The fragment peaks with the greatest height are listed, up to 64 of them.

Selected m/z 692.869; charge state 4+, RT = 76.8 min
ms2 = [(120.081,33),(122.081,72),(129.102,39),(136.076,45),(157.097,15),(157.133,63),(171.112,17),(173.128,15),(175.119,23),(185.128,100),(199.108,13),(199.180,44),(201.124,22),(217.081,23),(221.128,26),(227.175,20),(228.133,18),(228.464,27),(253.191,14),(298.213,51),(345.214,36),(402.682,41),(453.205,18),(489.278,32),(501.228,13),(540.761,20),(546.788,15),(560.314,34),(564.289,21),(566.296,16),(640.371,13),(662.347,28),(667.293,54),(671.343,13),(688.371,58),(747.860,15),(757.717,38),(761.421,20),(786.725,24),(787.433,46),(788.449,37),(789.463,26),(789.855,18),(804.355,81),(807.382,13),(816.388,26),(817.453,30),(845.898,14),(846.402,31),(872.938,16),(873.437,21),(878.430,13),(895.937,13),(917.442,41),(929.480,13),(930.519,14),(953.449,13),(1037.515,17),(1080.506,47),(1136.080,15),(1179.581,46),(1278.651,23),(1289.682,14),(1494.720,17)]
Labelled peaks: F immonium = 120.081, Y immonium = 136.076, a2 = 157.133, int(PT-CO) = 171.112, int(IS-CO) = 173.128, y1 = 175.119, b2 = 185.128, int(PT) = 199.108, int(II-CO) = 199.180, int(IS) = 201.124, int(TD) = 217.081, int(II) = 227.175, b3 = 298.213, y7(2+) = 402.682, y9(2+) = 540.761, y5 = 564.289, int(PTSQIL) = 640.371, y6 = 667.293, p-H2O(4+) = 688.371, y13(2+) = 747.860, y20(3+) = 757.717, y21(3+) = 786.725, y7 = 804.355, y14-H2O(2+) = 807.382, y14(2+) = 816.388, y15(2+) = 872.938, y15(2+) 13C = 873.437, y8 = 917.442, y16(2+) = 929.480, y9 = 1080.506, y20(2+) = 1136.080, y10 = 1179.581, y11 = 1278.651, y13 = 1494.720
Call: LAIISPTSQILHTDVVYLHCGQGFR [99%]
Mods: none; Observed mass: 2767.447 Da; Order not fixed by the main ion series: L1-A2, P6-Q9, T13-D14, G21-F24

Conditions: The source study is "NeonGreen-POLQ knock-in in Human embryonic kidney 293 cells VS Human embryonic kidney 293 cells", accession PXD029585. The specimen is from Homo sapiens. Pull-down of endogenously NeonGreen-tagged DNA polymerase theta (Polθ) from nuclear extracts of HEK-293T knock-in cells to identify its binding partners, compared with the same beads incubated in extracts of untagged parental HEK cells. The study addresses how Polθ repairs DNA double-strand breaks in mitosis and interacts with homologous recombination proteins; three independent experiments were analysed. Conditions of this sample: strain: HEK-293T; material: nuclear extract; extract: mNeonGreen-Trap immunoprecipitation. The protease used was trypsin. Data were collected with HCD fragmentation on Orbitrap Exploris 480.